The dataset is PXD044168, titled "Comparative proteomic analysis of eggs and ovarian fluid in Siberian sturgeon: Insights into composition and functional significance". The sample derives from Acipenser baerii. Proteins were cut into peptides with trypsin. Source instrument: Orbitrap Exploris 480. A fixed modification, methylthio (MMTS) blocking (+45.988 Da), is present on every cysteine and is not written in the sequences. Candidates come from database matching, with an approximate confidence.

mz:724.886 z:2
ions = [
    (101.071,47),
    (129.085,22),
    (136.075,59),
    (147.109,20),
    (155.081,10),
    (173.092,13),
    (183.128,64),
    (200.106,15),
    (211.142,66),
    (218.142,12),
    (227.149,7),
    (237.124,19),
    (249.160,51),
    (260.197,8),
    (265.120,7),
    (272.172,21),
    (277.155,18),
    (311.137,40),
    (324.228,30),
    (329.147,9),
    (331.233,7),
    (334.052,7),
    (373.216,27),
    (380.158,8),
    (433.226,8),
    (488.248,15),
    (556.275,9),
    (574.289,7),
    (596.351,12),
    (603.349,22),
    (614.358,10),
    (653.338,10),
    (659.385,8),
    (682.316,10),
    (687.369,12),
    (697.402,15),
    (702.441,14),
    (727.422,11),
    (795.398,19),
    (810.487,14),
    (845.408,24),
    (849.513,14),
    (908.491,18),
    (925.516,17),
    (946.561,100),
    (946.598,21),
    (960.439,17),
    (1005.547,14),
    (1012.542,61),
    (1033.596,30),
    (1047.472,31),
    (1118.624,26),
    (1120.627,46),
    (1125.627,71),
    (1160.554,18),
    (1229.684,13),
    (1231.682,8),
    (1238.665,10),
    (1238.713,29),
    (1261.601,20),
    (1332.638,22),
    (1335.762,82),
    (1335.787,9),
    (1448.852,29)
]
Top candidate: EAQSSPFVETLLK (confidence 0.99)
PTMs: none
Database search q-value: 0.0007
Protein: Endoplasmin (EOD39_2125, A0A444U453)
Labelled peaks: 101.071 is immonium Q | 173.092 is a2+ | 260.197 is y2+ | 311.137 is b3-H2O+ | 329.147 is b3+ | 702.441 is y6+ | 849.513 is y7+ | 946.561 is y8+ | 1033.596 is y9+ | 1120.627 is y10+
Likely interfering peptide: IPLLSDLTHQIAK (2+, m/z 724.93): 211.142 is b2+ | 324.228 is b3+ | 331.233 is y3+ | 596.351 is y5+ | 697.402 is y6+ | 810.487 is y7+ | 925.516 is y8+ | 1012.542 is y9+ | 1118.624 is b10+ | 1125.627 is y10+ | 1238.713 is y11+ | 1335.762 is y12+